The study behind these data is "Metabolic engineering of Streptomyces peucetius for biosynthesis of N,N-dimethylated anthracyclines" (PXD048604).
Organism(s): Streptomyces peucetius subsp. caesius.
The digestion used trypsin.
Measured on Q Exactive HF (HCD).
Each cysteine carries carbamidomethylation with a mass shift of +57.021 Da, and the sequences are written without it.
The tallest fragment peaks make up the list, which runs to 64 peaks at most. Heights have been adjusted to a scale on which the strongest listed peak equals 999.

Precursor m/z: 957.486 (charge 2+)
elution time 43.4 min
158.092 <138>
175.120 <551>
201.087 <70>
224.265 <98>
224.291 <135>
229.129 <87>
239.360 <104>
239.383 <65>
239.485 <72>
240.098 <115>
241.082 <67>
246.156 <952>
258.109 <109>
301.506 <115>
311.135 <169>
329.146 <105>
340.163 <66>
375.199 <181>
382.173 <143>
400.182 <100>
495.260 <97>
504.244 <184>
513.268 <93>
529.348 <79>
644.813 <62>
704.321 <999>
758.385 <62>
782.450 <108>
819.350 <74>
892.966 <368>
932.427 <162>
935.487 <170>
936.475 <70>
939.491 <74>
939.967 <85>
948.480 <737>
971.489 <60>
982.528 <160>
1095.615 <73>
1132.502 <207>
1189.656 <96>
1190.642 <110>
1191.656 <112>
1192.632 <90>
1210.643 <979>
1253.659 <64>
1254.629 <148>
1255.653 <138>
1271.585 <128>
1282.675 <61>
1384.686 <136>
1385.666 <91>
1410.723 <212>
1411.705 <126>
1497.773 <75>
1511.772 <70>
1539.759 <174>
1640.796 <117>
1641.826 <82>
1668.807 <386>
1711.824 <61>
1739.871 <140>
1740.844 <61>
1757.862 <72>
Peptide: EQAALLRAELDAEEEAR (prob. 99%)
Modifications: none
Theoretical neutral mass: 1912.9490 Da
Intensity explained: 75%
Bonds covered: 14 of 16
From protein: Pyruvate dehydrogenase (Acetyl-transferring) E1 component subunit alpha (pdhA, A0ABY6IHU1)
Protein positions: 364-380
Protein's organism: Streptomyces peucetius
Observed mass: 1912.957 Da
Order taken from the database: A8-E9, A12-E13
Peak identities: 175.120 = y1 | 246.156 = y2 | 375.199 = y3 | 504.244 = y4 | 704.321 = y6 | 819.350 = y7 | 932.427 = y8 | 1132.502 = y10 | 644.813 = y11^2 | 892.966 = y16^2 | 258.109 = b2 | 329.146 = b3 | 400.182 = b4 | 513.268 = b5 | 782.450 = b7 | 982.528 = b9 | 1095.615 = b10 | 1210.643 = b11 | 1410.723 = b13 | 1539.759 = b14 | 1668.807 = b15 | 158.092 = y1-NH3 | 229.129 = y2-NH3 | 1271.585 = y11-NH3 | 1384.686 = y12-NH3 | 1497.773 = y13-NH3 | 240.098 = b2-H2O | 241.082 = b2-NH3 | 311.135 = b3-H2O | 382.173 = b4-H2O | 495.260 = b5-H2O | 1192.632 = b11-H2O | 1511.772 = a14 | 948.480 = p-H2O^2 | 201.087 = internal-AE